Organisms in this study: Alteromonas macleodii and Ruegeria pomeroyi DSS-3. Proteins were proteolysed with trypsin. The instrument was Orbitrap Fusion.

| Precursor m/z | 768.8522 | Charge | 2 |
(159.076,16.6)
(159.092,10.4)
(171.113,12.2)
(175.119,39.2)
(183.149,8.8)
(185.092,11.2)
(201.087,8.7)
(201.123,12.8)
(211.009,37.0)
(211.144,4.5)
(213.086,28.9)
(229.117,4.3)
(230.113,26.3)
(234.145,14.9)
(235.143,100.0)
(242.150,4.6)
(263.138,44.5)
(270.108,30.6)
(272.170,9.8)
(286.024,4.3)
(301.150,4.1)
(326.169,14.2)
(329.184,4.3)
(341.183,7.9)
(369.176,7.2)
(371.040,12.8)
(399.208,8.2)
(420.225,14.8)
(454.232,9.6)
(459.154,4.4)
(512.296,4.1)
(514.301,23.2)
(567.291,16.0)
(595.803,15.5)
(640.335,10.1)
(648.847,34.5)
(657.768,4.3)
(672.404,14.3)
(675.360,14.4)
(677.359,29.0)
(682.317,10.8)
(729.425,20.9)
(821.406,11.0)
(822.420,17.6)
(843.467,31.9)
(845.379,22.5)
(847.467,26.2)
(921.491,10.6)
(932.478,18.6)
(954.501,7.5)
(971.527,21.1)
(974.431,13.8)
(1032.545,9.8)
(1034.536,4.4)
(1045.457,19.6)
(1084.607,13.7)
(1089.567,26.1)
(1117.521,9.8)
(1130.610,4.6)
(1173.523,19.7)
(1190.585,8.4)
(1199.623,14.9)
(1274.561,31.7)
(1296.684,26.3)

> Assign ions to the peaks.
234.145 → y2
420.225 → y3
567.291 → y4
682.317 → y5
845.379 → y6
974.431 → y7
1045.457 → y8
1173.523 → y10
1274.561 → y11
263.138 → b2
235.143 → a2
230.113 → internal TGA
301.150 → internal TGAA
329.184 → internal VTGA
159.092 → imm(W)

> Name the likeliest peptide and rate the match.
YVTGAAEYDFWSK
Confidence in the match: 0.99
Apparently also in the isolation window: AGLPDLQNGPSSLIR (2+, m/z 769.42): y1 175.119, b3 242.150, b5 454.232, y6 672.404, y7 729.425, y8 843.467, y9 971.527, y10 1084.607, y12 1296.684